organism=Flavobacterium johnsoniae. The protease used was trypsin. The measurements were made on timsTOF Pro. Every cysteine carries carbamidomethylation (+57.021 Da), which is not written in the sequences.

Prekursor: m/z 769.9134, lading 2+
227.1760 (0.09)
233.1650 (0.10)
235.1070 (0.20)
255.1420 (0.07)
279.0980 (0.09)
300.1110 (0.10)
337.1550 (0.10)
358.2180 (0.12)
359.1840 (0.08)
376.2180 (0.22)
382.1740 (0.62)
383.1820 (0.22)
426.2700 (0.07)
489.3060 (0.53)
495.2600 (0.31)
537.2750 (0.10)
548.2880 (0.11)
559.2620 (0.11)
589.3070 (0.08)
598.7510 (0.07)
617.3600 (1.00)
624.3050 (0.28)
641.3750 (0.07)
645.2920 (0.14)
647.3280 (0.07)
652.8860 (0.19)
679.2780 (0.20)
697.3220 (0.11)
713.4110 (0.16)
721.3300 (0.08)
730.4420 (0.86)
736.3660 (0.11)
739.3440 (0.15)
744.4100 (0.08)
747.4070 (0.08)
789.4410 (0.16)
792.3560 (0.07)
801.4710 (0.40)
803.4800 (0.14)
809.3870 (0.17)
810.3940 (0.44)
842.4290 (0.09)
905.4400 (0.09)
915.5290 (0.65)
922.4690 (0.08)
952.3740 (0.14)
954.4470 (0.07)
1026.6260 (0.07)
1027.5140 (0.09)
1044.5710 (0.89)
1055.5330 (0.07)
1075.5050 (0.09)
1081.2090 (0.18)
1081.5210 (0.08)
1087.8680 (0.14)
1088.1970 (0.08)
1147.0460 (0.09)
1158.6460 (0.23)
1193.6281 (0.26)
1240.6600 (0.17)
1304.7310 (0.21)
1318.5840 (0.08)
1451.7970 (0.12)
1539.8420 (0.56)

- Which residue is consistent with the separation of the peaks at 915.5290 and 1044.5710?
  Observed difference: 129.0420. Matching residue: glutamate (E). Residue mass: 129.0426.

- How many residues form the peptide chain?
  Its length is 13 residues.

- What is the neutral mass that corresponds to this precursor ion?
  1537.812 Da, calculated as (m/z − 1.00728) × 2.

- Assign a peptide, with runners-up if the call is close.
  SFFIENAIQIQTK [confident]

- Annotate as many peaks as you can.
  b2+: 235.1070
y3+: 376.2180
b3+: 382.1740
internal AIQI: 426.2700
y4+: 489.3060
b4+: 495.2600
internal FFIE: 537.2750
y5+: 617.3600
b5+: 624.3050
y6-NH3+: 713.4110
b6-NH3+: 721.3300
y6+: 730.4420
b7-NH3+: 792.3560
y7+: 801.4710
b7+: 809.3870
b8-NH3+: 905.4400
y8+: 915.5290
b8+: 922.4690
y9+: 1044.5710
y11+: 1304.7310
y12+: 1451.7970